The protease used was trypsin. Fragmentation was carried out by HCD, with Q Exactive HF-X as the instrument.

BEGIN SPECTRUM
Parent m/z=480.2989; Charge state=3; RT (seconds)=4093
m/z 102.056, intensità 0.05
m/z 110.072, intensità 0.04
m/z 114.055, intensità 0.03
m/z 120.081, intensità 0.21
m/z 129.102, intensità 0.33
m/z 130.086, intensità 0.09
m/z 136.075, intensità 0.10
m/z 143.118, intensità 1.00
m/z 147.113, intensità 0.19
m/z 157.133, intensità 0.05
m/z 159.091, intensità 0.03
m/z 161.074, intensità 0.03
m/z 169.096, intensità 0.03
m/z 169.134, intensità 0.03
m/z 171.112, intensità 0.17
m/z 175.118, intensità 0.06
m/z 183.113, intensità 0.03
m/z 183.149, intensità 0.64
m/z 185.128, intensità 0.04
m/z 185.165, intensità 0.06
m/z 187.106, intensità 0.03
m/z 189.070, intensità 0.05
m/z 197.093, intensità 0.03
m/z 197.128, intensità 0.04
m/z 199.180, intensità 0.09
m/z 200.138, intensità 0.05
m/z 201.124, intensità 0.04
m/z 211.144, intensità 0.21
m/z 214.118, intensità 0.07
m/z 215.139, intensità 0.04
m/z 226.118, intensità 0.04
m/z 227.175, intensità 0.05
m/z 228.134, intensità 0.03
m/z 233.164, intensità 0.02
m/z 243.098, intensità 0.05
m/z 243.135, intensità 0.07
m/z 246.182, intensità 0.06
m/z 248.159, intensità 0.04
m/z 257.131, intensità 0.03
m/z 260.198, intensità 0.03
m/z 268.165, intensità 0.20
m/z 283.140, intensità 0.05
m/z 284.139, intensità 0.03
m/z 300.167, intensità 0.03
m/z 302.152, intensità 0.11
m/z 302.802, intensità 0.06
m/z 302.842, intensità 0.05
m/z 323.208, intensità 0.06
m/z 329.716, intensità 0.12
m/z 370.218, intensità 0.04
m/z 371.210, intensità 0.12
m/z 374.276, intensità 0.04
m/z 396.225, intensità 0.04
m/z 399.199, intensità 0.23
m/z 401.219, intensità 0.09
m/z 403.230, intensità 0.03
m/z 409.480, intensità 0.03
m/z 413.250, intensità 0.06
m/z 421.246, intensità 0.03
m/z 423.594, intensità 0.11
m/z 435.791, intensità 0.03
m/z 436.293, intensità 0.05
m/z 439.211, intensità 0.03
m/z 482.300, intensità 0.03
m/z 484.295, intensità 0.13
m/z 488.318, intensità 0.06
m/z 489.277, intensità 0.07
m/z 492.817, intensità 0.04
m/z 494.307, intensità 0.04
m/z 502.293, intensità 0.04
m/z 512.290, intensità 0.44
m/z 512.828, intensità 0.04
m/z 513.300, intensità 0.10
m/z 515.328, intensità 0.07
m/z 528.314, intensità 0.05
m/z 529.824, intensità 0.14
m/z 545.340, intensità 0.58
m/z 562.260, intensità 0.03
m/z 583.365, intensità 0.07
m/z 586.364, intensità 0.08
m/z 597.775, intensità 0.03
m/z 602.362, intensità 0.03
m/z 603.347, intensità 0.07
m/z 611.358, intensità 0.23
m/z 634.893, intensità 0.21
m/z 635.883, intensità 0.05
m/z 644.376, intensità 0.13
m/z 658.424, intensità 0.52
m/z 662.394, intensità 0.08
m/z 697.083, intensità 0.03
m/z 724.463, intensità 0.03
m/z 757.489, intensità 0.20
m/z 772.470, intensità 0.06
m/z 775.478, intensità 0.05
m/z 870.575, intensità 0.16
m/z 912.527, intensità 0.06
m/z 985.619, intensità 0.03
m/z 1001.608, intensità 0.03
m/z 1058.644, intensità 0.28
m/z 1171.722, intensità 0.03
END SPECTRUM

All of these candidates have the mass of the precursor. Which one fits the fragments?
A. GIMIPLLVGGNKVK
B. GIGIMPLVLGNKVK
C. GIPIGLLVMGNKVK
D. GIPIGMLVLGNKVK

(D)
A count of matched b and y ions gives 11 for A, 13 for B, 13 for C and 18 for D.

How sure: confident, 99%
Annotated peaks:
129.102  y1-H2O
130.086  y1-NH3
143.118  a2
147.113  y1
161.074  internal-GM-CO
171.112  b2
183.149  internal-IP-CO
189.070  internal-GM
211.144  internal-IP
246.182  y2
268.165  b3
300.167  internal-GNK
302.152  internal-IGM
329.716  y6++
374.276  y3
401.219  internal-GMLV
413.250  internal-LGNK
423.594  y12+++
435.791  y8++
488.318  y4
512.290  internal-PIGML
528.314  y5-NH3
529.824  y10++
545.340  y5
586.364  y11++
611.358  internal-PIGMLV
634.893  y12++
658.424  y6
757.489  y7
870.575  y8
1001.608  y9
1058.644  y10
1171.722  y11